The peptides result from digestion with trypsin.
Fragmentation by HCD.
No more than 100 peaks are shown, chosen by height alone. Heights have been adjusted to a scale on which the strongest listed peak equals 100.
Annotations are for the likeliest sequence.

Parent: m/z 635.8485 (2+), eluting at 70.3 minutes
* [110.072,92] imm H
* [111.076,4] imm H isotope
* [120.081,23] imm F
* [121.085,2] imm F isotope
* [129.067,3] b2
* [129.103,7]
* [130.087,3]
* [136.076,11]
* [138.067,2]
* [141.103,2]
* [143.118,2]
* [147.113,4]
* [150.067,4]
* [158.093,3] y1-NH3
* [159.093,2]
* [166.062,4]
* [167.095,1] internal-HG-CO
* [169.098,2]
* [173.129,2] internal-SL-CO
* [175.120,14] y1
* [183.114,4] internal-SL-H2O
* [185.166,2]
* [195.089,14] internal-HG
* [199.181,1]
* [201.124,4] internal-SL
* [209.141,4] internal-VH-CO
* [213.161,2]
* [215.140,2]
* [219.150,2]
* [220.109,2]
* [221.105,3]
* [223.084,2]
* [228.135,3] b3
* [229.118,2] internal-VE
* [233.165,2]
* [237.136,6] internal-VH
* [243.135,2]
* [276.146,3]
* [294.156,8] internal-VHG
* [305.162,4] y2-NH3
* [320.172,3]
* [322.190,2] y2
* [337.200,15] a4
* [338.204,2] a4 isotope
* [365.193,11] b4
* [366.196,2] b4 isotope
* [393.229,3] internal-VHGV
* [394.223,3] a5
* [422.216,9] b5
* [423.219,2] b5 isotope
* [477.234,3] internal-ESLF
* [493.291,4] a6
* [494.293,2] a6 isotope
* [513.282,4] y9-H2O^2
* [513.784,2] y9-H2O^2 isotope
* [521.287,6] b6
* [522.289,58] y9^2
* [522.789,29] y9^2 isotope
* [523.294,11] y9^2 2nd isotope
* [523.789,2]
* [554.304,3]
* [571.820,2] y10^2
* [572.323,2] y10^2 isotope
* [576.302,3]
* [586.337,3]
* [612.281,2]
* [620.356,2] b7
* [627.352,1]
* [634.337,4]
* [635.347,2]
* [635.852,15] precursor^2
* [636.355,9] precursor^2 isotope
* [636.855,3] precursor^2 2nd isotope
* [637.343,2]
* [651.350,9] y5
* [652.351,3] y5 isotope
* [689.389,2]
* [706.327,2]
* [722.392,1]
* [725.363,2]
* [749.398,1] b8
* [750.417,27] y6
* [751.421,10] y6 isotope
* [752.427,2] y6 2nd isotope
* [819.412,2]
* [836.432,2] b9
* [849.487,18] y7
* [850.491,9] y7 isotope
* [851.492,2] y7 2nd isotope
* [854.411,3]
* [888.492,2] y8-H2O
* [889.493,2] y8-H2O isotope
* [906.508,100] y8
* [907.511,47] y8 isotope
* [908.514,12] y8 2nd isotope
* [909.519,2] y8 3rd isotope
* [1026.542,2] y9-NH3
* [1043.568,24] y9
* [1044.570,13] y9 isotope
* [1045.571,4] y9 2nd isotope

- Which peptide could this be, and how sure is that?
  GAVHGVVESLFR - 99%

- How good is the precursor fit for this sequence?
  That is an error of -0.4 ppm, since the calculated m/z is 635.8488.

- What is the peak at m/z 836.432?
  The peak at m/z 836.432 is the ion b9, which here means the first 9 residues (GAVHGVVES), charge 1+.

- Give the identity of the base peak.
  At m/z 906.508 the ion is y8, which denotes the last 8 residues (GVVESLFR), charge 1+.